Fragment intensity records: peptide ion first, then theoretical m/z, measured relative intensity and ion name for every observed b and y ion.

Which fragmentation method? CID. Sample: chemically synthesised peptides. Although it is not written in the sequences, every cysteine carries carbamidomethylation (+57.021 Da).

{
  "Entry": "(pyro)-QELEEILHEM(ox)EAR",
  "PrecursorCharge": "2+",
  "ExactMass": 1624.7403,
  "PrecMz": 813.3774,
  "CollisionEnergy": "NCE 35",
  "Mz": [241.08, 246.16, 354.17, 375.20, 394.67, 451.21, 483.21, 507.76, 522.23, 572.28, 612.25, 636.80, 651.28, 693.34, 725.34, 726.32, 788.34, 838.42, 901.42, 975.48, 1014.50, 1104.52, 1143.55, 1251.56, 1272.59, 1380.60, 1451.64],
  "abundance": [4, 13, 26, 4, 4, 2, 24, 7, 15, 14, 54, 8, 40, 13, 47, 11, 100, 21, 89, 27, 25, 21, 9, 4, 2, 19, 5],
  "assignment": ["b2", "y2", "b3", "y3", "y6^2", "y7^2", "b4", "y8^2", "y4", "y9^2", "b5", "y10^2", "y5", "y11^2", "b6", "b12^2", "y6", "b7", "y7", "b8", "y8", "b9", "y9", "b10", "y10", "b11", "b12"]
}

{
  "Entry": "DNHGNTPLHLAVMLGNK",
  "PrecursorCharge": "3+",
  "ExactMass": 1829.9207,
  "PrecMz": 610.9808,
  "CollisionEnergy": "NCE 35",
  "Mz": [212.58, 230.08, 261.16, 318.18, 367.14, 368.65, 423.25, 424.16, 425.20, 431.26, 491.78, 493.73, 538.20, 548.32, 550.27, 562.30, 585.79, 596.85, 635.32, 639.25, 647.37, 661.37, 700.84, 704.39, 732.41, 736.30, 757.38, 785.89, 801.43, 842.91, 845.49, 849.38, 982.55, 986.44],
  "abundance": [1, 2, 2, 7, 7, 3, 2, 2, 2, 10, 39, 60, 6, 2, 52, 18, 21, 14, 22, 7, 9, 24, 12, 5, 100, 2, 12, 14, 26, 18, 44, 22, 6, 2],
  "assignment": ["b4^2", "b2", "y2", "y3", "b3", "b7^2", "y8^2", "b4", "b8^2", "y4", "y9^2", "b9^2", "b5", "y10^2", "b10^2", "y5", "b11^2", "y11^2", "b12^2", "b6", "y12^2", "y6", "b13^2", "y13^2", "y7", "b7", "b14^2", "b15^2", "y15^2", "b16^2", "y8", "b8", "y9", "b9"]
}

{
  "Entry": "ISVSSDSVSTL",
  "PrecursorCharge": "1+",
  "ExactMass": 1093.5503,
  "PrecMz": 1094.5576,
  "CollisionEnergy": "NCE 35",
  "Mz": [387.22, 474.26, 506.28, 589.28, 621.31, 676.31, 708.34, 775.38, 795.37, 862.42, 894.44, 963.46, 981.47],
  "abundance": [7, 11, 4, 24, 7, 20, 9, 100, 47, 31, 24, 71, 24],
  "assignment": ["b4", "b5", "y5", "b6", "y6", "b7", "y7", "b8", "y8", "b9", "y9", "b10", "y10"]
}